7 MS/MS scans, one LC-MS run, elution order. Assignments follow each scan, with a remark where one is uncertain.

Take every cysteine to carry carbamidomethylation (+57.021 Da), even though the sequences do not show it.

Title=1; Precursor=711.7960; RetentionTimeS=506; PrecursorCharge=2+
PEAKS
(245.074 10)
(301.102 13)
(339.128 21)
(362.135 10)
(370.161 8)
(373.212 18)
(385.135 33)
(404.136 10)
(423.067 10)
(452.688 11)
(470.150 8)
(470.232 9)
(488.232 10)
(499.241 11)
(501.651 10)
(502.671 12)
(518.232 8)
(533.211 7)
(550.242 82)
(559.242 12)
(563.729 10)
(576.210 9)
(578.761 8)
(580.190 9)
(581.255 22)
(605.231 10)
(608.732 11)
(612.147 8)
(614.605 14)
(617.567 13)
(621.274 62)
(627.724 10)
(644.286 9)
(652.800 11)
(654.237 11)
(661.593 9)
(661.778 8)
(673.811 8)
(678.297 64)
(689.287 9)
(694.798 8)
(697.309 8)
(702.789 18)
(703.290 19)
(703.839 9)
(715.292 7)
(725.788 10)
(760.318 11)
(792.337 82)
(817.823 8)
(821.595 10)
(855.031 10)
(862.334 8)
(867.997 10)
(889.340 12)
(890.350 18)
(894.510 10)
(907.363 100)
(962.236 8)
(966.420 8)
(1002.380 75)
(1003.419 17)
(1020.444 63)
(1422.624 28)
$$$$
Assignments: [(550.242, "y4"), (621.274, "y5"), (678.297, "y6"), (792.337, "y7"), (907.363, "y8"), (1020.444, "y9"), (245.074, "b2"), (533.211, "y4-17"), (889.340, "y8-18"), (890.350, "y8-17"), (1003.419, "y9-17"), (581.255, "y11-17^2"), (385.135, "b4-18"), (702.789, "precursor-18^2"), (703.290, "precursor-17^2")]
Leading candidate: EDGTLDNGASCQR
Estimated confidence: 99%
Also possible: none close

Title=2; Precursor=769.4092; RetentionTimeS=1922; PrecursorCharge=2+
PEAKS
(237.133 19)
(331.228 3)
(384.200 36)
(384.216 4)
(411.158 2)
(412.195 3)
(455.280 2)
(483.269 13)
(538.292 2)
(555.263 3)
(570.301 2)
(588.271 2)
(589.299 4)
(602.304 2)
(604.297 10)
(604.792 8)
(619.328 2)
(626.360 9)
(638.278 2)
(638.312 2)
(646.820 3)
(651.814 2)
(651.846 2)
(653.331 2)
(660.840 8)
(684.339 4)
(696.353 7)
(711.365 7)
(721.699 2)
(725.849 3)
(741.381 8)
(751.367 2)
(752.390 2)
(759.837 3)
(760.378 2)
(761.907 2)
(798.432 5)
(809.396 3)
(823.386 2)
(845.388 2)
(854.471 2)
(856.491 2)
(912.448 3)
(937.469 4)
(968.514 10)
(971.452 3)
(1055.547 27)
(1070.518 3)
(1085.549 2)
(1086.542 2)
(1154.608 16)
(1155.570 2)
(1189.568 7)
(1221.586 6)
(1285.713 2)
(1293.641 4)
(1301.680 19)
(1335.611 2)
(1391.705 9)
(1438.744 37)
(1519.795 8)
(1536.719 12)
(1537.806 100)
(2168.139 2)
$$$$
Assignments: [(331.228, "y3"), (626.360, "y6"), (741.381, "y7"), (854.471, "y8"), (968.514, "y9"), (1055.547, "y10"), (1154.608, "y11"), (1301.680, "y12"), (1438.744, "y13"), (237.133, "b2"), (384.200, "b3"), (483.269, "b4"), (570.301, "b5"), (684.339, "b6"), (912.448, "b8"), (1070.518, "b10"), (604.297, "b11^2"), (660.840, "b12^2"), (1391.705, "b13"), (696.353, "b13^2"), (711.365, "y13-17^2"), (1189.568, "b11-18"), (1537.806, "precursor"), (411.158, "int DGTH")]
Leading candidate: VHFVSNIDGTHIAK
Estimated confidence: 99%
Also possible: none close

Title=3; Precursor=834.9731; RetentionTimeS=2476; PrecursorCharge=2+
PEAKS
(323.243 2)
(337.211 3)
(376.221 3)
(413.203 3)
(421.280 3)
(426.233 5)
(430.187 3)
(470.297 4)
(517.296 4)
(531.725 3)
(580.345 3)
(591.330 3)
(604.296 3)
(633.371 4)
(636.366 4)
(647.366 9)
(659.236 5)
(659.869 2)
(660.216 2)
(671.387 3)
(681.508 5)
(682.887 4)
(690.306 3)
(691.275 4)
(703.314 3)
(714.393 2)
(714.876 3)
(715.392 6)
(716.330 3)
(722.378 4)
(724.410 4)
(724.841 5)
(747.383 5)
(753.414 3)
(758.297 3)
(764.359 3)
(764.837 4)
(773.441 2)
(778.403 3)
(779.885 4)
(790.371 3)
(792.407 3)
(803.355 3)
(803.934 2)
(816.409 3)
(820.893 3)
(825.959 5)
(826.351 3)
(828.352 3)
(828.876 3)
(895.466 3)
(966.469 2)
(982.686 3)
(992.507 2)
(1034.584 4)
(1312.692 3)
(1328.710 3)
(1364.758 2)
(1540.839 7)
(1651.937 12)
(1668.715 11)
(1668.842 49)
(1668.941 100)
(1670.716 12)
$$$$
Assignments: [(376.221, "y4"), (636.366, "y6"), (773.441, "y7"), (1328.710, "y12"), (714.393, "y13^2"), (1540.839, "y14"), (470.297, "b4"), (517.296, "b9^2"), (647.366, "b11^2"), (1364.758, "b12"), (682.887, "b12^2"), (591.330, "y11-18^2"), (323.243, "b3-18"), (580.345, "b5-18"), (724.410, "b13-18^2"), (753.414, "b14-17^2"), (825.959, "precursor-18^2"), (1668.941, "precursor")]
Leading candidate: KLVEQANLHFIATGK
Estimated confidence: 90%
Also possible: KLVEQANIHFIATGK (5%)
These differ only by I and L, which have the same mass.

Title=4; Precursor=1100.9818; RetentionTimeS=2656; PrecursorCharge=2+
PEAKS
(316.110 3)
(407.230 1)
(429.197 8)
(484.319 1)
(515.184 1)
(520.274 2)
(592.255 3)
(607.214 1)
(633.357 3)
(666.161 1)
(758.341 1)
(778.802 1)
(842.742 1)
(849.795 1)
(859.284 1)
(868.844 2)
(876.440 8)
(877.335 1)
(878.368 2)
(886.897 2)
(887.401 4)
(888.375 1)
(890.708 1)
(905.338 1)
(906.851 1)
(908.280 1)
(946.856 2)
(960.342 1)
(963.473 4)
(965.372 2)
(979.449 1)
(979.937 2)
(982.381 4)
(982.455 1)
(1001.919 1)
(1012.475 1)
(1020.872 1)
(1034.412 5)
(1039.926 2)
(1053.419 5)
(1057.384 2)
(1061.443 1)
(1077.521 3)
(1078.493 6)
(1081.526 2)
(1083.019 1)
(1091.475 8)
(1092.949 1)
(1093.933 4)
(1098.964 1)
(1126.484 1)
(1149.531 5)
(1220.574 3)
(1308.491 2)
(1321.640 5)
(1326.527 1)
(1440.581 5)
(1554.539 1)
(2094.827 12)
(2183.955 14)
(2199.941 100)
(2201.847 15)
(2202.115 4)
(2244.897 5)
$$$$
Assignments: [(520.274, "y5"), (633.357, "y6"), (876.440, "y9"), (963.473, "y10"), (1077.521, "y11"), (886.897, "y17^2"), (316.110, "b3"), (429.197, "b4"), (592.255, "b5"), (982.381, "b8"), (1053.419, "b9"), (878.368, "y17-17^2"), (1308.491, "b12-17")]
Leading candidate: DEAIYECTAANSGGEINTSAK
Estimated confidence: 99%
Also possible: none close

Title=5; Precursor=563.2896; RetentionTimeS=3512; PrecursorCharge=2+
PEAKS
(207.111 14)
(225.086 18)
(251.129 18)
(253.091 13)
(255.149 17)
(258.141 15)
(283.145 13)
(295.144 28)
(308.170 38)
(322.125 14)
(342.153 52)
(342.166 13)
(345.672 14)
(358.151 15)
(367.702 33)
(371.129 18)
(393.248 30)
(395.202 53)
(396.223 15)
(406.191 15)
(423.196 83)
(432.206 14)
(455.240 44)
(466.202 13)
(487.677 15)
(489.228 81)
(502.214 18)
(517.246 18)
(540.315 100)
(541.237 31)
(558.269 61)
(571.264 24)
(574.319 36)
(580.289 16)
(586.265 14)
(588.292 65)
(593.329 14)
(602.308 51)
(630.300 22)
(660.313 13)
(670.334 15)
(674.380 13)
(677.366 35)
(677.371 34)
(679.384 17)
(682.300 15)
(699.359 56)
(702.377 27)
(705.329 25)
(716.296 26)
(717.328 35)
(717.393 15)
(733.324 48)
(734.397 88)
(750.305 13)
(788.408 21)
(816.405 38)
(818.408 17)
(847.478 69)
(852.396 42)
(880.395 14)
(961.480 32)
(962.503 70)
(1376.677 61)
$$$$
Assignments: [(393.248, "y3"), (540.315, "y4"), (677.371, "y5"), (734.397, "y6"), (367.702, "y6^2"), (847.478, "y7"), (962.503, "y8"), (586.265, "b5"), (733.324, "b6"), (880.395, "b7"), (705.329, "a6"), (852.396, "a7"), (308.170, "int LGH"), (342.153, "int GHF"), (423.196, "int DLGH"), (455.240, "int LGHF")]
Leading candidate: YDLGHFFVK
Estimated confidence: 99%
Also possible: none close

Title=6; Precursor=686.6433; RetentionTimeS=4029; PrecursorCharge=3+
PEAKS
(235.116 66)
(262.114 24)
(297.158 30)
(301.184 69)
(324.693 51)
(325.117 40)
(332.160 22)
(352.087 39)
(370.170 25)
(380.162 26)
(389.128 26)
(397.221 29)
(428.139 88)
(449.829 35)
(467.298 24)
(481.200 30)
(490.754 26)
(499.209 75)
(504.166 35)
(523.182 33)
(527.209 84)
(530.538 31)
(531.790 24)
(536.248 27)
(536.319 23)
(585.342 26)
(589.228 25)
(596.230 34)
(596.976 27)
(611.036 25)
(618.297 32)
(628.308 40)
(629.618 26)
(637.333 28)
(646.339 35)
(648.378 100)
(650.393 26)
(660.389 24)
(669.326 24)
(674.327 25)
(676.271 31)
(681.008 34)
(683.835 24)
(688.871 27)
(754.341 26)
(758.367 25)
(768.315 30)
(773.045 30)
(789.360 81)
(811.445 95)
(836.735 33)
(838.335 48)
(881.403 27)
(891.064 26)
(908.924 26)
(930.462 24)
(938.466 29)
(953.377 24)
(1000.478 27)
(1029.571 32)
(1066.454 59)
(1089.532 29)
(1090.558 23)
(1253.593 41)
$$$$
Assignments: [(301.184, "y3"), (648.378, "y6"), (324.693, "y6^2"), (811.445, "y7"), (1089.532, "y9"), (389.128, "b4"), (428.139, "b5-18"), (527.209, "b6-18")]
Leading candidate: ESGDGVFNYDYYPHIPGK
Estimated confidence: 90%
Also possible: none close

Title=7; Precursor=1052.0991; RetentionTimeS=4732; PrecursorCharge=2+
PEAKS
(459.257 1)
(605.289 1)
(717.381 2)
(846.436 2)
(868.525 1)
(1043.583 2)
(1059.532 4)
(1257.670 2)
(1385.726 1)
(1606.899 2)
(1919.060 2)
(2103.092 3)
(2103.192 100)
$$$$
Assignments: [(868.525, "y8"), (1606.899, "y14"), (1919.060, "y18"), (1043.583, "precursor-17^2"), (2103.192, "precursor")]
Leading candidate: ALLAGATFQYAKPLLAAEVR
Estimated confidence: 60%
Also possible: none close
Likely interfering peptide: FTAAVDIQVVGDDLTVTNPK [z=2] - y4 459.257, b6 605.289, b8 846.436, y10 1059.532, y12 1257.670, y13 1385.726

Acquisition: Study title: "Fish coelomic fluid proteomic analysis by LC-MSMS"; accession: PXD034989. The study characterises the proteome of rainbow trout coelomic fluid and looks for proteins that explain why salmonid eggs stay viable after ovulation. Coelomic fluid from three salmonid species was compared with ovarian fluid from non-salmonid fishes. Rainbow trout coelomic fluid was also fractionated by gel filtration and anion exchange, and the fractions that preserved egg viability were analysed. Protease for the digest: trypsin. The instrument was timsTOF Pro.